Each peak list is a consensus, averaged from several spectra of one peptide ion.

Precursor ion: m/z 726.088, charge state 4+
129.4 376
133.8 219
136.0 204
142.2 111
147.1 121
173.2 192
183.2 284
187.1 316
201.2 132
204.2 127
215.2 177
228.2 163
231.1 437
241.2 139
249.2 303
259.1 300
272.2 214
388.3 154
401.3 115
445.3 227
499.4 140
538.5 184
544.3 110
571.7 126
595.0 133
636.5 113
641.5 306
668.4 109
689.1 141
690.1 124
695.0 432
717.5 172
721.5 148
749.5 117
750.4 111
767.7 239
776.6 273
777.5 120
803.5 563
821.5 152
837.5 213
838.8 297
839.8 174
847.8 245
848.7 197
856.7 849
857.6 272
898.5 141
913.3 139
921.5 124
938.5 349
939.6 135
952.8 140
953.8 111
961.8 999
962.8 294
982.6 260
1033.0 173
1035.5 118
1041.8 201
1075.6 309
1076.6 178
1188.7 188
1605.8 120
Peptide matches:
* EFEGVEEC[Carbamidomethyl]PIC[Carbamidomethyl]YSILHTSNHNLPR: firm, 99%
Formula: C125H189N35O41S2 | Explained intensity: 51% | Cleavages seen: 12 of 23
Annotated peaks:
immonium Y: 136.0
a2: 249.2
b2-H2O: 259.1
y2: 272.2
b3-H2O: 388.3
b4-H2O: 445.3
y4: 499.4
y9^2: 538.5
b5-H2O: 544.3
y14^3: 571.7
y10^2: 595.0
y5: 636.5
y16^3: 641.5
y12^2 or y17^3: 695.0
y13-H2O^2: 767.7
y13^2: 776.6
y7: 837.5
y14^2: 856.7
y15^2: 913.3
y8-NH3: 921.5
y8: 938.5
y8 13C: 939.6
y16-H2O^2: 952.8
y16^2: 961.8
b16^2: 982.6
y17^2: 1041.8
y9: 1075.6
y10: 1188.7

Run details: Material from Zea mays was analysed. MS2 fragmentation method: HCD. Fragment m/z values are accurate only to about 0.5.